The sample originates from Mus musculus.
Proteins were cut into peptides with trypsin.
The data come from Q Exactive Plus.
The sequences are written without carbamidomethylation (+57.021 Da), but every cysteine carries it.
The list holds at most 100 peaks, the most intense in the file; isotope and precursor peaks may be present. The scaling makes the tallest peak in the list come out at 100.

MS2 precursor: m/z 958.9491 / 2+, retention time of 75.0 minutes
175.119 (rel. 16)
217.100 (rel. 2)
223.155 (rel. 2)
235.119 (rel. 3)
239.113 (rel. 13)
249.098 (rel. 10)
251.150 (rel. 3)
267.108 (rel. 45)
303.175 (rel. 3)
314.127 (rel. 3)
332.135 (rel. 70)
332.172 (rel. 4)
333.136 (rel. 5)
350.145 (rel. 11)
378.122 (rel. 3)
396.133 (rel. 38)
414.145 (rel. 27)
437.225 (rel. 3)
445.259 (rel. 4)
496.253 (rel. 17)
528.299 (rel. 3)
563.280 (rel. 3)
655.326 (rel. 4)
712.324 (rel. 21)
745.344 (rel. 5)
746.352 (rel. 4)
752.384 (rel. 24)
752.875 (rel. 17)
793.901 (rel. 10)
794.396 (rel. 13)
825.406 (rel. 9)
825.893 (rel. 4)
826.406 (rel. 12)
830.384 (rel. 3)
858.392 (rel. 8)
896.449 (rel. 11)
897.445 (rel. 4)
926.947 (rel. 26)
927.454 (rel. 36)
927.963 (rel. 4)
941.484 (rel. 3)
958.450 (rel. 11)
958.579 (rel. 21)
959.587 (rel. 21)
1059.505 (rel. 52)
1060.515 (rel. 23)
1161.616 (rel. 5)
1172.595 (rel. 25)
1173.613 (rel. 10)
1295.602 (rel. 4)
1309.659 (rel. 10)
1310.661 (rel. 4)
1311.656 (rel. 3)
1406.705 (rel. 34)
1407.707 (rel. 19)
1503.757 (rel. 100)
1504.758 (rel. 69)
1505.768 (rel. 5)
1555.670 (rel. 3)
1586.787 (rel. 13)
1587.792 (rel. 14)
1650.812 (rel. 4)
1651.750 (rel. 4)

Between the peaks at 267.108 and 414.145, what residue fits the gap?
The residue mass of methionine (M) with oxidation is 147.035, which matches the gap of 147.037.

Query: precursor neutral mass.
The m/z less the proton mass (1.00728), all multiplied by 2, is 1915.884 Da.

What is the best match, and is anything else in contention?
HEM(+15.99)PPHIYAISESAYR - near certain, 99%

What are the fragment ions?
175.12 y_1
223.16 int HI-CO
235.12 int PH
239.11 a_2
249.10 b_2-H2O
251.15 int HI
267.11 b_2
332.17 int PPH
350.15 b_3-CH4SO
396.13 b_3-H2O
414.15 b_3
445.26 int PPHI
496.25 y_4
655.33 y_11++
712.32 y_6
752.38 y_13++
793.90 y_14-CH4SO++
794.40 b_7-CH4SO
825.41 y_7
825.89 y_14++
858.39 b_7
896.45 y_8
897.45 y_8 isotope
926.95 precursor-CH4SO++
927.45 precursor-CH4SO++ isotope
927.96 precursor-CH4SO++ 2nd isotope
1059.51 y_9
1060.52 y_9 isotope
1172.60 y_10
1309.66 y_11
1310.66 y_11 isotope
1311.66 y_11 2nd isotope
1406.71 y_12
1407.71 y_12 isotope
1503.76 y_13
1504.76 y_13 isotope
1505.77 y_13 2nd isotope
1586.79 y_14-CH4SO
1587.79 y_14-CH4SO isotope
1650.81 y_14